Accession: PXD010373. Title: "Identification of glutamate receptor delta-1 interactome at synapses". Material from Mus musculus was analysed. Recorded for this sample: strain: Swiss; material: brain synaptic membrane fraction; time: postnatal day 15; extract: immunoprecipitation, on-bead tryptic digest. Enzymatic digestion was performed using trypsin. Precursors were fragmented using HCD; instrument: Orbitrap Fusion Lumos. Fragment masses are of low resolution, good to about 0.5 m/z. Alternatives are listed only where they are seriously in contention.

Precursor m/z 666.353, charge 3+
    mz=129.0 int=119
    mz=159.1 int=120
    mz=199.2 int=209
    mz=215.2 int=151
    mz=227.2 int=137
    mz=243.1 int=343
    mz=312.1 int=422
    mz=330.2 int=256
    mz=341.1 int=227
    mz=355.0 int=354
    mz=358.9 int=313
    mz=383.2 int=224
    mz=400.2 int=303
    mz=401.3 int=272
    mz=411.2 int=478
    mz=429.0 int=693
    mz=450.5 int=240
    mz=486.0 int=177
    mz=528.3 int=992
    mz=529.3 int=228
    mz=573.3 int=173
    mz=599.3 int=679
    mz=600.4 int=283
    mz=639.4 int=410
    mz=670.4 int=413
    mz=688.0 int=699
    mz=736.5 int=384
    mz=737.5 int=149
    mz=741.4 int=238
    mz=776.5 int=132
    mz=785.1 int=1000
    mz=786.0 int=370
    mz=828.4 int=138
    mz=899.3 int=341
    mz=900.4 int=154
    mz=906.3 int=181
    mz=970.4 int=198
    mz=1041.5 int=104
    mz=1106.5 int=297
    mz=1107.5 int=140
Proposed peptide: LESVPPPPPSPSAAAAGAPGAR
ID confidence: firm, 99%
Runners-up: none close
Modified residues: none
Elemental formula: C88H141N25O28
Monoisotopic mass: 1996.0378 Da
Bonds covered: 12 of 21
Organism: Mus musculus
Measured neutral mass: 1996.037 Da
Marked peaks:
215.2 → a(2)
243.1 → b(2)
312.1 → b(3)-H2O or b(6)++
330.2 → b(3)
383.2 → y(4)-NH3
400.2 → y(4)
411.2 → b(4)-H2O
450.5 → y(11)++
528.3 → y(6)
529.3 → y(6) iso1
599.3 → y(7)
600.4 → y(7) iso1
639.4 → y(15)++
670.4 → y(8)
688.0 → y(16)++
736.5 → y(17)++
741.4 → y(9)
785.1 → y(18)++
899.3 → y(11)
900.4 → y(11) iso1